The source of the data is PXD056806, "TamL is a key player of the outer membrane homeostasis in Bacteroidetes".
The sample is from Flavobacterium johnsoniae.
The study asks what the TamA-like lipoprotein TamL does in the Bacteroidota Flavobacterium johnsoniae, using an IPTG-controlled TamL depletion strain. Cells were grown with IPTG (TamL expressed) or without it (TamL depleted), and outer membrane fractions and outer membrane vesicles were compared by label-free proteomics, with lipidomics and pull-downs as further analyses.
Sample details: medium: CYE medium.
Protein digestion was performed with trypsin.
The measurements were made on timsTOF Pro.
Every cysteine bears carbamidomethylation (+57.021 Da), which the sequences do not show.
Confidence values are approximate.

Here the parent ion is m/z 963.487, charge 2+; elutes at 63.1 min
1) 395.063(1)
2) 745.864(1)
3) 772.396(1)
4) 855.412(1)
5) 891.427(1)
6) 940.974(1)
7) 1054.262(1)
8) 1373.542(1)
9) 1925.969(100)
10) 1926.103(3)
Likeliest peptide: RGELTNTSVIFNGFENK
How sure: weak, 60%
Measured neutral mass: 1924.959 Da
Fragment ions: y7 (855.41); b7 (772.40); p (1925.97)